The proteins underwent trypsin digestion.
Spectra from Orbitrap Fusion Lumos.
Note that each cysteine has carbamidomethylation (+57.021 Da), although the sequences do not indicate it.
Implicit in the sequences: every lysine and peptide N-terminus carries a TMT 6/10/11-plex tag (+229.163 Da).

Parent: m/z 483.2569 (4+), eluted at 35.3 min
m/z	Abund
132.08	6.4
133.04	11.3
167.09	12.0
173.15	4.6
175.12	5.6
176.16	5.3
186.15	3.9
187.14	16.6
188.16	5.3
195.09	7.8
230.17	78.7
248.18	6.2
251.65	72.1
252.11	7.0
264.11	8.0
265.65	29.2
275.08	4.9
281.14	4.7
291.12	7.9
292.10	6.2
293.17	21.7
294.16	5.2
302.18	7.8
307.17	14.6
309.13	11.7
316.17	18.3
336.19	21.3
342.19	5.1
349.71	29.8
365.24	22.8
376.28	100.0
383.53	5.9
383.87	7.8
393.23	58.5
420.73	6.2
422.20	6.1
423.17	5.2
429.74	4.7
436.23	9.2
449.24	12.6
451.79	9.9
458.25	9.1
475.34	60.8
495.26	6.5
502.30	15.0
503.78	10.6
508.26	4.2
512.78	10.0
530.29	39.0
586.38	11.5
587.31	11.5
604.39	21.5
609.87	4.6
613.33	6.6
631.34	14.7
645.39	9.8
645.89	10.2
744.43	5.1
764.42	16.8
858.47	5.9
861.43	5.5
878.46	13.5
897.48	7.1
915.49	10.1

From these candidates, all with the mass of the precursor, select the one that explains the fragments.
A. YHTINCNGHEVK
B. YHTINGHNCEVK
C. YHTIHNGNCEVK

Final answer: B, YHTINGHNCEVK. Match counts for b and y ions: 11 for A, 16 for B and 11 for C.

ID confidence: near certain, 99%
Assignments: imm C(cam) at 133.04 | int(GH-CO) at 167.09 | int(GH) at 195.09 | whole tag at 230.17 | int(HN) at 252.11 | b2 2+ at 265.65 | int(NC) at 275.08 | b3-H2O 2+ at 307.17 | int(NGH) at 309.13 | b3 2+ at 316.17 | a1 at 365.24 | y1 at 376.28 | b1 at 393.23 | b5-H2O 2+ at 420.73 | int(NGHN) at 423.17 | b5 2+ at 429.74 | b6-H2O 2+ at 449.24 | b6 2+ at 458.25 | y2 at 475.34 | a2 at 502.30 | y6 2+ at 508.26 | b2 at 530.29 | y3-H2O at 586.38 | y3 at 604.39 | b3-H2O at 613.33 | b3 at 631.34 | b4 at 744.43 | y4 at 764.42 | b5 at 858.47 | y5-NH3 at 861.43 | y5 at 878.46 | b6-H2O at 897.48 | b6 at 915.49